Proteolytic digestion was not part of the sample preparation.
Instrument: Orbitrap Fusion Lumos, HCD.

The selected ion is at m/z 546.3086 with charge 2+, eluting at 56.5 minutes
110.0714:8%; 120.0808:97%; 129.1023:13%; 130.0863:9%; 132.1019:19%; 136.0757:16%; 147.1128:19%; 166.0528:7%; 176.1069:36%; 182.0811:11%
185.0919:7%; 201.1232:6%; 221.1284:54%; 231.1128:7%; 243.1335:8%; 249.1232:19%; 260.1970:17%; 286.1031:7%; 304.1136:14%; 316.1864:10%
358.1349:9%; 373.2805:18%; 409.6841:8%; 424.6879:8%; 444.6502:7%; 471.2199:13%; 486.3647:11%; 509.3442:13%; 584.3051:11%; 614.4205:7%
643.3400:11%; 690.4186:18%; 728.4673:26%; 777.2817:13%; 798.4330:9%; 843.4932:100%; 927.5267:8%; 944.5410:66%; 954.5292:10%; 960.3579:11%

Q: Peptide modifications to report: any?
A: No modifications to list.

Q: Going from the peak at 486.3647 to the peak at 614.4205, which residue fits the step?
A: The observed gap, 128.0558, agrees with the residue mass of glutamine (Q), 128.0586.

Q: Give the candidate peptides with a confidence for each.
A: {"FTDNQILLK": "99%"}

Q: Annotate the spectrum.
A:
147.1128,y1 +K
260.1970,y2 +L
373.2805,y3 +L
486.3647,y4 +I
614.4205,y5 +Q
728.4673,y6 +N
843.4932,y7 +D
944.5410,y8 +T
249.1232,b2 +FT
129.1023,y1-18
130.0863,y1-17
231.1128,b2-18
221.1284,a2
358.1349,internal DNQ
471.2199,internal DNQI
120.0808,imm F

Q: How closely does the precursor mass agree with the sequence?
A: Using the theoretical m/z of 546.3084, one obtains an error of +0.4 ppm.